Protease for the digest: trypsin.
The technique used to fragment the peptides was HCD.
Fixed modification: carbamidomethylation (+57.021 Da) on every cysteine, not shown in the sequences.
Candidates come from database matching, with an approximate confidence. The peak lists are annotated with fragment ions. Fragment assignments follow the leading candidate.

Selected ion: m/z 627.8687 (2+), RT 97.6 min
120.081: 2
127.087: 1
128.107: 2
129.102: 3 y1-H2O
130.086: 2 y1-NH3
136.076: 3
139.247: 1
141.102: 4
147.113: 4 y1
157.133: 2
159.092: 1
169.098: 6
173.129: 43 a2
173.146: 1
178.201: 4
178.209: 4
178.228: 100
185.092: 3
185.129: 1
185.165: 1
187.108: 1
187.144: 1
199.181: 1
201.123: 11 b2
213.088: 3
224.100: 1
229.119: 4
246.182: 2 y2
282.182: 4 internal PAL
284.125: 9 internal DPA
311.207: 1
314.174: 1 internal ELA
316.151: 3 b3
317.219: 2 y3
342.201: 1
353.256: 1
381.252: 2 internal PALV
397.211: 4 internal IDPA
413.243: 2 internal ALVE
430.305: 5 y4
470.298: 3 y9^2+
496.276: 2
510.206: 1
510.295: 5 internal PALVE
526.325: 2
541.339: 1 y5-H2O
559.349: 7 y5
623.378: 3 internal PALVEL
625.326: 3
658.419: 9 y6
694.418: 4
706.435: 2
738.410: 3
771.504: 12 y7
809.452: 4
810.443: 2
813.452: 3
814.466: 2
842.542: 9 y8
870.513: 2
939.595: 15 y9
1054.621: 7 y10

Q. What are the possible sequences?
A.
1) SIDPALVELAVK: 0.99

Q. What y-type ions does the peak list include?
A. y1, y2, y3, y4, y5, y6, y7, y8, y9 and y10.

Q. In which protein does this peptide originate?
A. (thale cress) hypothetical protein (At5g18540, A0A178ULJ7), residues 71 to 82.

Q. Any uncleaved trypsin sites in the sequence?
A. It has none.